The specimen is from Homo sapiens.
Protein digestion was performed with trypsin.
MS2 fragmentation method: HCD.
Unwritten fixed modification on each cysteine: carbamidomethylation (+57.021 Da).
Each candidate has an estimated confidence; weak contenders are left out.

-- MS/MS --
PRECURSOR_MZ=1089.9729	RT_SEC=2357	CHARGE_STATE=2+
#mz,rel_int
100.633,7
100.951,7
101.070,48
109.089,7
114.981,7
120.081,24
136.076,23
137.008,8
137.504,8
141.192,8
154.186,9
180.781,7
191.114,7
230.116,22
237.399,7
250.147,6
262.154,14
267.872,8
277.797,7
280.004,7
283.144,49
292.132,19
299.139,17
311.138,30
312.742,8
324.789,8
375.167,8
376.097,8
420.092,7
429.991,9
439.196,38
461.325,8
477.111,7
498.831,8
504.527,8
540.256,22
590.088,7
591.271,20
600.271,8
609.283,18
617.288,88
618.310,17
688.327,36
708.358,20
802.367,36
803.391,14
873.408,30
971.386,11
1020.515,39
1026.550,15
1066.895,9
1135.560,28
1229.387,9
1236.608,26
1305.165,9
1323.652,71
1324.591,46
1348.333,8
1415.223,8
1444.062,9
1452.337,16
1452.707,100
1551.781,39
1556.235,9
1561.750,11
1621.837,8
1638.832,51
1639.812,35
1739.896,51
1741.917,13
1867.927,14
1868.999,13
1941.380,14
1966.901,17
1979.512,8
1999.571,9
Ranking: {"FYQTSVESTDFANAPEESR picked at isotope +1": 0.85, "FYQ[+0.9840]TSVESTDFANAPEESR": 0.05}
The extra dalton could be deamidation or an isotope peak.
Calculated mass: 2176.9549 Da; Matched intensity: 30%; Bonds covered: 8 of 18; From protein: Serpin B4 (SERPINB4, P48594); Measured neutral mass: 2177.931 Da (M+1 peak); Residues whose order the peaks leave open: F1-Y2, S5-F11, P15-E17, S18-R19
Ions assigned (best match): y2 +SR (262.154), y5 +PEE (617.288), y6 +A (688.327), y7 +N (802.367), y8 +A (873.408), b2 +FY (311.138), b3 +Q (439.196), b4 +T (540.256), y5-NH3 (600.271), a2 (283.144), Imm-Q (101.070), Imm-F (120.081), Imm-Y (136.076)